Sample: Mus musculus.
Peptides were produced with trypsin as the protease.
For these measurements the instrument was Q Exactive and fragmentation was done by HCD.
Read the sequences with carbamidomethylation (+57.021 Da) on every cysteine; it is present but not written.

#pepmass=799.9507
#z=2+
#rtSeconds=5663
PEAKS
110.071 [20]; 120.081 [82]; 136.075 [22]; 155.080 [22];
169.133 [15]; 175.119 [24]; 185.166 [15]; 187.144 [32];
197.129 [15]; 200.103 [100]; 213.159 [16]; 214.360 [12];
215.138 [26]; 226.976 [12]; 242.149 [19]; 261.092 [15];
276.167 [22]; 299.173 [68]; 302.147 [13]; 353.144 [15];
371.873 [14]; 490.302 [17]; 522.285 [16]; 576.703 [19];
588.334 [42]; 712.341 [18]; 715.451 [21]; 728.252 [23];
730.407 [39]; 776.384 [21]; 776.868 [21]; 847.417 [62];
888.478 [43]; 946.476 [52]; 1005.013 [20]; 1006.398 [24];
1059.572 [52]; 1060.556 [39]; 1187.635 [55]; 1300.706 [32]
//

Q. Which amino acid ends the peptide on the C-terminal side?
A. It is arginine (R).

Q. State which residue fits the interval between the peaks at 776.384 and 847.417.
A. A difference of 71.033 is observed; it matches alanine (A), residue mass 71.037.

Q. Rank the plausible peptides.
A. AQVLQLVAELEETR - secure, 99%

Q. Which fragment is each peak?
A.
* 175.12 = y1 +R
* 276.17 = y2 +T
* 776.38 = y6
* 847.42 = y7 +A
* 946.48 = y8 +V
* 1059.57 = y9 +L
* 1187.64 = y10 +Q
* 1300.71 = y11 +L
* 200.10 = b2 +AQ
* 299.17 = b3 +V
* 185.17 = internal-VL-CO
* 213.16 = internal-VL
* 242.15 = internal-LQ

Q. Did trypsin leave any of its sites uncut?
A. There are none.

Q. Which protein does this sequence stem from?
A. Coiled-coil domain-containing protein 136 (Ccdc136, Q3TVA9), residues 61 to 74.

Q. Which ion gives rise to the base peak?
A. The ion b2 accounts for m/z 200.103: the first 2 residues (AQ), charge 1+.

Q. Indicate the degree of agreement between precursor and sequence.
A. By calculation the m/z is 799.9410, which means an error of +12.1 ppm.